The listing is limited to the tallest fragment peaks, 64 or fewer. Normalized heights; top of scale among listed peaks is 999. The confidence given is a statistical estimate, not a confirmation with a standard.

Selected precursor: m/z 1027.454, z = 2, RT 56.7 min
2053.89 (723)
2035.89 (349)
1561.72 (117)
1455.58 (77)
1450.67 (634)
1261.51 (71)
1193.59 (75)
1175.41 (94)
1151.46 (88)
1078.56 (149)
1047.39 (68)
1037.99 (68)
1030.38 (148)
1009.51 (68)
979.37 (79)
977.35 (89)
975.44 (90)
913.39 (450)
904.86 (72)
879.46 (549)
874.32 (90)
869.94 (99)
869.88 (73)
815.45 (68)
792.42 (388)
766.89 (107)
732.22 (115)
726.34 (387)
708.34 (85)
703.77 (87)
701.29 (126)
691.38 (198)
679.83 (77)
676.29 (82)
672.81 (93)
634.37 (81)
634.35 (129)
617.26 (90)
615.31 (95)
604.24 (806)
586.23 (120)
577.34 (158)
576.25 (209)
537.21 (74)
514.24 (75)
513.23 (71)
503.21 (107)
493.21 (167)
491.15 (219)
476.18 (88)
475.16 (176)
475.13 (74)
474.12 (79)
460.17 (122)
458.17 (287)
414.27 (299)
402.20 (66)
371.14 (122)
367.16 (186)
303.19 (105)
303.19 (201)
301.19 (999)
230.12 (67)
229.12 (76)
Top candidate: DISC[Carbamidomethyl]QPC[Carbamidomethyl]DAQSTGGYIPGK (very high)
Modified residues: carbamidomethylation on C4 and carbamidomethylation on C7
Elemental formula: C84H132N24O32S2
Calculated mass: 2052.8881 Da
Matched intensity: 60%
Backbone bonds with an ion: 15 of 18
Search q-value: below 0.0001
Species: Schizosaccharomyces pombe
Peaks accounted for: b2 (229.12); y3 (301.19); y4 (414.27); b4-H2O (458.17); b4 (476.18); a5 (576.25); y5 (577.34); b5-H2O (586.23); b5 (604.24); y6 (634.35); y7 (691.38); b6 (701.29); y8 (792.42); y16++ (869.88); y9 (879.46); y17-NH3++ (904.86); y17++ (913.39); b9-NH3 (1030.38); b9 (1047.39); y11 (1078.56); y12 (1193.59); y14 (1450.67); y15-NH3 (1561.72); prec (2053.89)

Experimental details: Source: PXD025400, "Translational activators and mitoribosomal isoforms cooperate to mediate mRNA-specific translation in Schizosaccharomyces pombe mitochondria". This sample is of Schizosaccharomyces pombe 927 origin. The study identifies translational activators (Cbp7, Cbp8) and partners controlling Cytb and Cox1 synthesis in fission yeast mitochondria. cMyc-tagged Cbp7, Mrh5 and Ppr4 were immunoprecipitated from mitochondrial extracts, with an untagged wild type as control, and co-purifying proteins were identified by LC-MS/MS. Sample details: material: mitochondria; extract: anti-cMyc immunoprecipitate. Digestion enzyme: trypsin. Instrument of acquisition: timsTOF Pro.